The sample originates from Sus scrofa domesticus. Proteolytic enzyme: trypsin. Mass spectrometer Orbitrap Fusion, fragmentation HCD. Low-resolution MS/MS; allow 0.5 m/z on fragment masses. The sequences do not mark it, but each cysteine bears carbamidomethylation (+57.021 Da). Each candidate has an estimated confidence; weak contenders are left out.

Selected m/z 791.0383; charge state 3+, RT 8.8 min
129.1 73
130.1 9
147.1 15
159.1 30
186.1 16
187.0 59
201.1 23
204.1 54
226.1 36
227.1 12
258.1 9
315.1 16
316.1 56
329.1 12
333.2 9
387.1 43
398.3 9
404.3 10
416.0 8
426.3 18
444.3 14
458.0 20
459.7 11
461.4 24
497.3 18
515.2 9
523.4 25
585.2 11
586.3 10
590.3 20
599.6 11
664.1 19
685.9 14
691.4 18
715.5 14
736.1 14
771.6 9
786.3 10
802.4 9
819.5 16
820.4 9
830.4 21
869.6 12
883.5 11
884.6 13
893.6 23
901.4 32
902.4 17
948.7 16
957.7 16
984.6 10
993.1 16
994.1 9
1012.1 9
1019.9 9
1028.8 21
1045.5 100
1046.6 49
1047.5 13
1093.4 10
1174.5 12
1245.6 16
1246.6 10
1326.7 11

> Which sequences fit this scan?
DAEAAKEDAPKAEPEQTEGAEGK
P(correct): 99%

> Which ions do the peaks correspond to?
y1-H2O+ = 129.1; y1+ = 147.1; a2+ = 159.1; b2+ = 187.0; y2+ = 204.1; b3+ = 316.1; y3+ = 333.2; b4+ = 387.1; y4+ = 404.3; b8++ = 416.0; y5-NH3+ = 444.3; y5+ = 461.4; y10++ = 523.4; y6+ or b12-H2O++ = 590.3; b12++ = 599.6; b13++ = 664.1; y7+ = 691.4; b7+ = 715.5; y14++ = 736.1; y15++ = 771.6; y8-NH3+ or a8+ = 802.4; y8+ = 819.5; y8+ 13C = 820.4; b8+ = 830.4; y17-H2O++ = 884.6; y17++ = 893.6; b9+ = 901.4; b9+ 13C = 902.4; y18++ = 957.7; b19++ = 984.6; y19++ = 993.1; y20++ = 1028.8; y10+ = 1045.5; y10+ 13C = 1046.6; y11+ = 1174.5; y12+ = 1245.6; y12+ 13C = 1246.6; b13+ = 1326.7

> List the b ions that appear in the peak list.
b2, b3, b4, b7, b8, b9, b12, b13 and b19.

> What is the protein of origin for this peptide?
Brain abundant membrane attached signal protein 1 (BASP1, A0A8D0PSH7), residues 78 to 100.

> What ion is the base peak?
That peak, m/z 1045.5, is y10+: the last 10 residues (PEQTEGAEGK), charge 1+.